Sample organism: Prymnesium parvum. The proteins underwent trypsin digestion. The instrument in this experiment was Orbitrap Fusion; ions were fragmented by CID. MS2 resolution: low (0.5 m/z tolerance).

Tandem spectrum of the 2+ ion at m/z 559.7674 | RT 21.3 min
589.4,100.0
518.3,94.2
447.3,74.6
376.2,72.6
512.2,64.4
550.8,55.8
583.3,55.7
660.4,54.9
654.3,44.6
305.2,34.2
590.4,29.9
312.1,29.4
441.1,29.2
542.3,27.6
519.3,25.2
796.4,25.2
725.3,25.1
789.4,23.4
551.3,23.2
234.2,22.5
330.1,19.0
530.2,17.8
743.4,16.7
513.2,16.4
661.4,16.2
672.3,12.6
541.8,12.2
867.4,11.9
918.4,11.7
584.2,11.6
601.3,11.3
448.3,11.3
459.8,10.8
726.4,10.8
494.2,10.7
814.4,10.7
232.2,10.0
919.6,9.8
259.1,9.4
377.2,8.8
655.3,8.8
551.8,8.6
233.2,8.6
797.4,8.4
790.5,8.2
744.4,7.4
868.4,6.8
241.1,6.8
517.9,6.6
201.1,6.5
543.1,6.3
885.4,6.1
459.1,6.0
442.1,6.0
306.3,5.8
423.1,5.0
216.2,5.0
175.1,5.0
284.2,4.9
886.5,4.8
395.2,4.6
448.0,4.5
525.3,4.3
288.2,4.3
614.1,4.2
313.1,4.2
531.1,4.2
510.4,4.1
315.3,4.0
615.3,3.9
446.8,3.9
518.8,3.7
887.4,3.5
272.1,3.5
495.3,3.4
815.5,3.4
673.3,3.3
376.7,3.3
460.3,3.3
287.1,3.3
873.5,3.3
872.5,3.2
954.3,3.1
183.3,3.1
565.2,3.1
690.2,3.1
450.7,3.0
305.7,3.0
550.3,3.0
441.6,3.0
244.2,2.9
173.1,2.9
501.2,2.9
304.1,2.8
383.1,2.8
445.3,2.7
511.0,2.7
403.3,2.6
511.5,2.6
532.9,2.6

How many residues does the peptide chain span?
12 residues long.

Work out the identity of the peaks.
a2	173.1
b2	201.1
y2-H2O	216.2
y2	234.2
y3-NH3	288.2
y3	305.2
b3-H2O	312.1
b3	330.1
y4	376.2
b4-H2O	441.1
y5	447.3
b4	459.1
y10++	459.8
b5-H2O	512.2
b5-H2O M+1	513.2
y6	518.3
b5	530.2
b5 M+1	531.1
p-H2O++	550.8
b6-H2O	583.3
b6-H2O M+1	584.2
y7	589.4
y7 M+1	590.4
b6	601.3
b7-H2O	654.3
b7-H2O M+1	655.3
y8	660.4
y8 M+1	661.4
b7	672.3
b7 M+1	673.3
b8-H2O	725.3
b8-H2O M+1	726.4
b8	743.4
b8 M+1	744.4
y9	789.4
y9 M+1	790.5
b9-H2O	796.4
b9-H2O M+1	797.4
b9	814.4
b9 M+1	815.5
b10-H2O	867.4
b10-H2O M+1	868.4
b10	885.4
y10	918.4

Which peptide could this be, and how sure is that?
EAEEAAAAAASK
Estimated probability: 0.99
Lower-ranked matches: none in contention

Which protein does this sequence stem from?
Inorganic phosphate transporter (AB1Y20_018561, A0AB34JQ98), residues 198 to 209.

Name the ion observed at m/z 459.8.
m/z 459.8 is assigned as y10++, that is, the last 10 residues (EEAAAAAASK), charge 2+.